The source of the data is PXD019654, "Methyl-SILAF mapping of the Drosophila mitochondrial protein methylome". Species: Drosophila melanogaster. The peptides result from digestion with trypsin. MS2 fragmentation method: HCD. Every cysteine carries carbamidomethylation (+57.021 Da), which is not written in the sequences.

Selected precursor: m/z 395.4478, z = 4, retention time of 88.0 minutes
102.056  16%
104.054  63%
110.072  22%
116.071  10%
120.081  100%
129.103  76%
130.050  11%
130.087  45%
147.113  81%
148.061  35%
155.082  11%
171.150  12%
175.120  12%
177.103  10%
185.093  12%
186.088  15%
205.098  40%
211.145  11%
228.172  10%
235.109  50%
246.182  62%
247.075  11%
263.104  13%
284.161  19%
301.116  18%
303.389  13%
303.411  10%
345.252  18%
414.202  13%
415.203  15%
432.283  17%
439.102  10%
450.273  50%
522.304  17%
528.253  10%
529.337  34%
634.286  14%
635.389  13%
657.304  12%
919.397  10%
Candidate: MDFEHKFDPSVVK
Assignment confidence: 99%
Competing matches: nothing close
Mods: none | Elemental formula: C72H107N17O21S | Matched intensity: 64% | Backbone bonds with an ion: 6 of 12 | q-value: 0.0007 | Protein: Short/branched chain specific acyl-CoA dehydrogenase, mitochondrial (GH07925p, Q9VVU1) | Measured neutral mass: 1577.762 Da
Interpreted peaks: y1 at 147.113 | y2 at 246.182 | y3 at 345.252 | y4 at 432.283 | y5 at 529.337 | b2 at 247.075 | y1-H2O at 129.103 | y1-NH3 at 130.087 | y2-H2O at 228.172 | internal PS at 185.093 | internal DF-CO at 235.109 | internal DF at 263.104 | internal PSV at 284.161 | immonium E at 102.056 | immonium M at 104.054 | immonium H at 110.072 | immonium F at 120.081